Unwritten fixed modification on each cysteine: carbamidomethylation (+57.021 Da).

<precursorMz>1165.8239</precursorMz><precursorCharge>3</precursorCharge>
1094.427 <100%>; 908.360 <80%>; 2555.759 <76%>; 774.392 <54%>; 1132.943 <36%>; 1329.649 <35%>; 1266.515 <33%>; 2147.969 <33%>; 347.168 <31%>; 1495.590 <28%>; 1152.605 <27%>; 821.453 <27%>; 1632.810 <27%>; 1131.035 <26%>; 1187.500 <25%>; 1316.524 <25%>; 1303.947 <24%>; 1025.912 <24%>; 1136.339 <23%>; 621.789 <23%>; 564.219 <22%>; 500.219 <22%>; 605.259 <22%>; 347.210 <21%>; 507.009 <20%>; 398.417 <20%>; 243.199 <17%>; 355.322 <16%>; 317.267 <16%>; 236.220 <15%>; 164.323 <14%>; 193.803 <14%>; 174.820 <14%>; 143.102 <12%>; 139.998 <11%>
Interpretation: FTGYQTIQQQSSSETEGEGGNTADASSEEEGDR (low, 60%)
Measured neutral mass: 3494.450 Da
Annotated peaks:
ion	m/z
y3	347.168
y5	605.259
y8	908.360
y10	1094.427
y12	1266.515

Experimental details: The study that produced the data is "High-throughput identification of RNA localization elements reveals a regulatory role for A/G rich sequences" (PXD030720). The material is from Mus musculus. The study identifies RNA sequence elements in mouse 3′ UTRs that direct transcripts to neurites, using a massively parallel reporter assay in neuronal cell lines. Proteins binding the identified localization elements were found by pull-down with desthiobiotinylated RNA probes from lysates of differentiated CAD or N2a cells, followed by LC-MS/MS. Desthiobiotinylated in vitro transcribed RNA probes on streptavidin beads incubated with differentiated CAD or N2a cell lysate; eluates TCA-precipitated, microwave-assisted trypsin digestion; nanoAcquity UPLC with Q Exactive, HCD; MaxQuant label-free. Experimental condition: material: RNA pull-down eluate from differentiated neuronal cell lysate; extract: desthiobiotinylated RNA affinity purification. Proteins were subjected to digestion with trypsin. Acquisition was done on Q Exactive HF. Fragment peaks have been charge-reduced to 1+ wherever their charge could be determined.